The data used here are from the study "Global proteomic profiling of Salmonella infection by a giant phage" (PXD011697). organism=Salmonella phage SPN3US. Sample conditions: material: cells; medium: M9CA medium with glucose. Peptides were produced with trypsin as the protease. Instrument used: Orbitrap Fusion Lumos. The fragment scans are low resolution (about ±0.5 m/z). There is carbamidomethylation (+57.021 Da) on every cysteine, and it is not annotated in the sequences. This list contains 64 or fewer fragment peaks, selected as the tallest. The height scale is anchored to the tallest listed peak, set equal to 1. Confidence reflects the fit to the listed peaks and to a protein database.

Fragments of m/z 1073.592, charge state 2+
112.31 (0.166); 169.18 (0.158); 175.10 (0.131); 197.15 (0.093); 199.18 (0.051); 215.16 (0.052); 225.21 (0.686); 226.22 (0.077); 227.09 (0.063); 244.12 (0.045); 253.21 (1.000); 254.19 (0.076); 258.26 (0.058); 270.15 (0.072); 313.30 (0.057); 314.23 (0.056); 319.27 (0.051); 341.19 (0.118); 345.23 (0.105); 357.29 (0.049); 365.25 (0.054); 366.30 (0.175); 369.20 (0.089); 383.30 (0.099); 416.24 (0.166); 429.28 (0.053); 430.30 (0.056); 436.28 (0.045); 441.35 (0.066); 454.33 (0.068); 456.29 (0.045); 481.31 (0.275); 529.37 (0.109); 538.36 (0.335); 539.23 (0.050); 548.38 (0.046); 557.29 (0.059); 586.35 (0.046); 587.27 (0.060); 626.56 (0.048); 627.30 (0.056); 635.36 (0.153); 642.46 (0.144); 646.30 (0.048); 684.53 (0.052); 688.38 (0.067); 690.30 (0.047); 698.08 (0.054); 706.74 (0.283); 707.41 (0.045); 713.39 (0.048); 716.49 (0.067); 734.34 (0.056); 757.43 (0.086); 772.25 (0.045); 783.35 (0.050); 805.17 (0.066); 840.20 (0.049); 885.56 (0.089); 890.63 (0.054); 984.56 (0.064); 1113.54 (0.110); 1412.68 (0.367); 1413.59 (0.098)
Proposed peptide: [Delta:H(2)C(2)]-ILIDGPVPSDEVQDLLAGIR (0.90)
Share of listed intensity explained: 66%
Bonds covered: 15 of 19
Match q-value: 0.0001
From protein: Uncharacterized protein (SPN3US_0109, G5DEK2)
Residues whose order the peaks leave open: I1-L2, P8-D10, G18-I19
Peak labels: 175.10 [y1], 225.21 [a2], 253.21 [b2], 270.15 [y2-H2O], 345.23 [y3], 366.30 [b3], 416.24 [y4], 481.31 [b4], 529.37 [y5], 538.36 [b5], 539.23 [b5 iso1], 557.29 [y10^2], 635.36 [b6], 642.46 [y6], 706.74 [y13^2], 716.49 [b7-H2O], 734.34 [b7], 757.43 [y7], 805.17 [y15^2], 885.56 [y8], 890.63 [a9], 984.56 [y9], 1113.54 [y10], 1412.68 [y13], 1413.59 [y13 iso1]